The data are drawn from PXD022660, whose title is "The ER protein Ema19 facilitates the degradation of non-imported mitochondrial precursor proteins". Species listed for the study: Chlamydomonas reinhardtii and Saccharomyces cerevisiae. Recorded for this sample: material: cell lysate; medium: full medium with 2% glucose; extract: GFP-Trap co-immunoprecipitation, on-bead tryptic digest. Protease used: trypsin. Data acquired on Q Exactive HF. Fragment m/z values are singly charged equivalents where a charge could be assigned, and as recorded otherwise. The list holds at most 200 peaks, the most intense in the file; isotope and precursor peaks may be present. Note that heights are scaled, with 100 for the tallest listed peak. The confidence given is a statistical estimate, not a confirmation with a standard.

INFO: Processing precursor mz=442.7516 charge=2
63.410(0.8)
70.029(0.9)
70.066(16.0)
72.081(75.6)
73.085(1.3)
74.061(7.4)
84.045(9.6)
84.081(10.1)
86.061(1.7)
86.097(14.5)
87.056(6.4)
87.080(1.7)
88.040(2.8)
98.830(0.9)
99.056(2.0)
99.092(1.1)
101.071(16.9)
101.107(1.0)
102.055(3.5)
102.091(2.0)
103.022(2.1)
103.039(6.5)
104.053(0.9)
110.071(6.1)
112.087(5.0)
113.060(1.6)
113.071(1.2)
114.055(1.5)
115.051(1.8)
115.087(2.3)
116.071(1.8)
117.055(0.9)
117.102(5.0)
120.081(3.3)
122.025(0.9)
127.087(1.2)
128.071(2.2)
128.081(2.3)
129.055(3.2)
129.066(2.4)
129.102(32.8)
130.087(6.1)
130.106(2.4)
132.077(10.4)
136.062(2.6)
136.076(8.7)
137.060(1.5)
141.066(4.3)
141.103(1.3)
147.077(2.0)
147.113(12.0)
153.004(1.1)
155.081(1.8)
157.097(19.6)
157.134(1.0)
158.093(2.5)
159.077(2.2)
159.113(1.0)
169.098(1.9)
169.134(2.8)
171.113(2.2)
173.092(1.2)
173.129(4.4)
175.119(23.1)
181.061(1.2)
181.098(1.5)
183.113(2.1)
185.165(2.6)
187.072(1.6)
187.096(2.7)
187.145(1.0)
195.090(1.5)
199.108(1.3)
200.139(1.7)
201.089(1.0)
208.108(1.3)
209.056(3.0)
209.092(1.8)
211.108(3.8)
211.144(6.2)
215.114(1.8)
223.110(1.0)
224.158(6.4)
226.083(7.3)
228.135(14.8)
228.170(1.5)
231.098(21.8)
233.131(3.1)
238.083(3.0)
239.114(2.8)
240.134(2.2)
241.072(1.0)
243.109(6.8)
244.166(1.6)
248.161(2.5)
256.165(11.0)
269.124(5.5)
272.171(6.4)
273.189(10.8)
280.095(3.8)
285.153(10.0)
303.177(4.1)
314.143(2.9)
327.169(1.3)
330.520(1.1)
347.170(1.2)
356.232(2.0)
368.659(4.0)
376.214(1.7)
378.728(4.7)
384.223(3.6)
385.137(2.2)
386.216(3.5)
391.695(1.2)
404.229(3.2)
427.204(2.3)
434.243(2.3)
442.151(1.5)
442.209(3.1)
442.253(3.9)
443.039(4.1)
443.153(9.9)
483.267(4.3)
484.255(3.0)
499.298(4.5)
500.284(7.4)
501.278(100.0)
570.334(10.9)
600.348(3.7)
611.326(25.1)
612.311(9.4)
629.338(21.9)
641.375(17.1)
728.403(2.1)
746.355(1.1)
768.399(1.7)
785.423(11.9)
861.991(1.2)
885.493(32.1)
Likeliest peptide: VGVQPTQR (confident)
Modified residues: none
Elemental formula: C37H65N13O12
Matched intensity: 53%
Bonds covered: 7 of 7
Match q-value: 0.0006
Protein: U3 small nucleolar RNA-associated protein 5 (UTP5, Q04177)
Protein's organism: Saccharomyces cerevisiae
Matched peaks: 70.066 immonium P, 72.081 immonium V, 73.085 immonium V M+1, 74.061 immonium T, 84.045 immonium Q-NH3, 101.071 immonium Q, 112.087 immonium R-NH3, 129.102 a2, 130.106 a2 M+1, 157.097 b2, 158.093 y1-NH3, 171.113 internal-PT-CO, 175.119 y1, 181.098 internal-PT-H2O, 199.108 internal-PT, 200.139 internal-VQ-CO, 228.135 internal-VQ, 228.170 a3, 256.165 b3, 285.153 internal-GVQ, 303.177 y2, 327.169 internal-QPT, 356.232 a4, 384.223 b4, 386.216 y3-H2O, 404.229 y3, 434.243 parent-NH3++, 483.267 y4-H2O, 484.255 y4-NH3, 501.278 y4, 611.326 y5-H2O, 612.311 y5-NH3, 629.338 y5, 728.403 y6, 768.399 y7-NH3, 785.423 y7